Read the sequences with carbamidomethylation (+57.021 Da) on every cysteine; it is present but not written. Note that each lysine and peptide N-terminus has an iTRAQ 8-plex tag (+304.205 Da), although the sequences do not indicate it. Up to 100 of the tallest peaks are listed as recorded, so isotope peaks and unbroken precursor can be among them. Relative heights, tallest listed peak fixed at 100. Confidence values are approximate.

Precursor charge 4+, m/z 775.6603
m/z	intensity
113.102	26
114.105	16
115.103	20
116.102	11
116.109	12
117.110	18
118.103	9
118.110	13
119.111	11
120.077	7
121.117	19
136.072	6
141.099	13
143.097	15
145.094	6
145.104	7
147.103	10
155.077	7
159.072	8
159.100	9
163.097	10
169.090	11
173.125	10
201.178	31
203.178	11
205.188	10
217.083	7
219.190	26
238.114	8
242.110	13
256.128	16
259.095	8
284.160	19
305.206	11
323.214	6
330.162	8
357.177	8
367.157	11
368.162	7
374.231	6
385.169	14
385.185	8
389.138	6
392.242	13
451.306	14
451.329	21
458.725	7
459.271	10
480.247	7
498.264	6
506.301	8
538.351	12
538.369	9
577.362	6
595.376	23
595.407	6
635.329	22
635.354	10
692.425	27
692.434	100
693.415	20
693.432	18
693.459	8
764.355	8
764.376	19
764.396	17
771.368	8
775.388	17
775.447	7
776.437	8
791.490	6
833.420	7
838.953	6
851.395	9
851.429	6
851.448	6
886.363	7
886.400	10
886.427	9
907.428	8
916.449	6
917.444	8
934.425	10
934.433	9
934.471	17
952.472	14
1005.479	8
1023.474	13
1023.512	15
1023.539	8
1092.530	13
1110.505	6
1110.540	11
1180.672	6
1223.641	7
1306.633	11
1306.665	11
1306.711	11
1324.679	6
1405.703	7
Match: SNEESTASLTVPASELSADDVPGSK [0.99]
Monoisotopic mass: 3098.5717 Da
Mass error: +13.0 ppm
Matched intensity: 32%
Bond coverage: 11 of 24
Order not fixed by the main ion series: N2-E3, T6-A7, L9-T10, V11-D20, S24-K25
Peaks accounted for: 538.351 y2 | 595.376 y3 | 692.425 y4 | 791.490 y5 | 392.242 b1 | 635.329 b3 | 764.376 b4 | 851.395 b5 | 1023.474 b7 | 1110.505 b8 | 1324.679 b10 | 577.362 y3-H2O | 934.433 b6-H2O | 1005.479 b7-H2O | 1092.530 b8-H2O | 1306.633 b10-H2O | 1405.703 b11-H2O | 113.102 reporter | 114.105 reporter | 115.103 reporter | 116.102 reporter | 116.109 reporter | 117.110 reporter | 118.103 reporter | 118.110 reporter | 119.111 reporter | 121.117 reporter | 693.432 y4 M+1

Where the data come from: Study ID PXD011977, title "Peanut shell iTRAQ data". The specimen is from Arachis hypogaea. Sample conditions: run type: fraction series; material: shell; extract: high-pH reversed-phase peptide fraction; itraq channels: mixed treatment conditions. Enzyme: trypsin. Analysis was carried out on TripleTOF 5600.